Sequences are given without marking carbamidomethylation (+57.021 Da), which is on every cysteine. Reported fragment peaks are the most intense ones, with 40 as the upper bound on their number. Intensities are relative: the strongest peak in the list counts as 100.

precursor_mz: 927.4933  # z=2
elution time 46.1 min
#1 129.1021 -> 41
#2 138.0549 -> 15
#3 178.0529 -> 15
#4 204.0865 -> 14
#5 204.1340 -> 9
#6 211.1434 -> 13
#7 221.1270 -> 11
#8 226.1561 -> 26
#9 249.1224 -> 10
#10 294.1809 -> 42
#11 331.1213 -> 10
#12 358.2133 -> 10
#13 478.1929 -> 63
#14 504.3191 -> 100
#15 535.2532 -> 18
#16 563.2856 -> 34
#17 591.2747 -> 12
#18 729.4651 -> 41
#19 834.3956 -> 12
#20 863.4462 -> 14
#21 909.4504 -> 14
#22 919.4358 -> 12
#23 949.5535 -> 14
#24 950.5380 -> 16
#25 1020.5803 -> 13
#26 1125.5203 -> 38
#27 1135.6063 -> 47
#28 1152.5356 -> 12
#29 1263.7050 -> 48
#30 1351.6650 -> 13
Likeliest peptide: FTNDIKDAGYPKPIFK
Confidence in the match: confident
Mods: none
Calculated monoisotopic mass: 1852.9723 Da
Error: -0.2 ppm
Intensity explained: 75%
Neutral mass: 1852.972 Da
Order not fixed by the main ion series: F1-T2, N3-D4, G9-Y10, P11-K12, P13-I14, F15-K16
Matched peaks: y1-18 at 129.1021; int(PI) at 211.1434; a2 at 221.1270; int(PK) at 226.1561; b2 at 249.1224; y2 at 294.1809; int(TND) at 331.1213; int(PIF) at 358.2133; b4 at 478.1929; y4 at 504.3191; b5 at 591.2747; y6 at 729.4651; b7 at 834.3956; y8 at 949.5535; y9 at 1020.5803; b10 at 1125.5203; y10 at 1135.6063; y11 at 1263.7050

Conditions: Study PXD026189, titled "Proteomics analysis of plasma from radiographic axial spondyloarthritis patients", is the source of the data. Sample: Homo sapiens. Plasma proteomics of biologic-naive axial spondyloarthritis patients before and during treatment with the TNF inhibitor adalimumab, sampled at baseline, day 3-5, week 2 and week 14. Patients were classified as responders or non-responders by ASAS20 at week 14 to find markers of treatment effect and response. Conditions of this sample: material: depleted plasma; treatment: adalimumab; clinical group: axial spondyloarthritis, non-responder. Digestion was done with trypsin. Tandem mass spectra were obtained on Q Exactive HF.